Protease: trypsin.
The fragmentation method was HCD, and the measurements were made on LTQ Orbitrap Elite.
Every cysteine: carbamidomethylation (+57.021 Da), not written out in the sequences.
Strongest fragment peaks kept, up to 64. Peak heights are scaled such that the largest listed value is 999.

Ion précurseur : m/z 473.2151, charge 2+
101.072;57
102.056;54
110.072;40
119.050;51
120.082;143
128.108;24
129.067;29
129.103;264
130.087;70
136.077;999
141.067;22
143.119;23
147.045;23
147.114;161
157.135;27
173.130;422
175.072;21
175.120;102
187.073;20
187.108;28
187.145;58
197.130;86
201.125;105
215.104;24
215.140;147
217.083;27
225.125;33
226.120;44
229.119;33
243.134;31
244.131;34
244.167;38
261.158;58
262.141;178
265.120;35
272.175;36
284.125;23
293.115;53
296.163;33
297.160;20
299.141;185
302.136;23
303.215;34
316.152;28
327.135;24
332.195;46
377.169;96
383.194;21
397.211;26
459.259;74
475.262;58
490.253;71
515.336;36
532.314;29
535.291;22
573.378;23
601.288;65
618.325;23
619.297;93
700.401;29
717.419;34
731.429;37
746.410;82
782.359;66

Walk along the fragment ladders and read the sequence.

The precursor's neutral mass is 944.416 Da, given m/z 473.2151 and charge 2+.

y ladder as read from the C-terminus, with water plus a proton (19.018) as the base:
y1 147.114: +128.096 = K
y2 262.141: +115.027 = D
y3 377.169: +115.028 = D
y4 490.253: +113.084 = L/I
y5 619.297: +129.044 = E
y6 782.359: +163.062 = Y
Gap between the last y ion and the whole peptide (MH+): 163.06 = Y

The peptide matched here is YYELDDK; its mass is calculated as 944.413 Da. These steps cannot tell L from I.

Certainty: 0.99
Identified fragments:
102.056	imm E
129.103	y1-H2O
130.087	y1-NH3
136.077	imm Y
147.114	y1
201.125	LD-CO internal
215.140	EL-CO internal
225.125	EL-H2O internal
229.119	LD internal
243.134	EL internal
244.131	y2-H2O
262.141	y2
265.120	YE-CO internal
293.115	YE internal
299.141	a2
327.135	b2
377.169	y3
490.253	y4
601.288	y5-H2O
619.297	y5
782.359	y6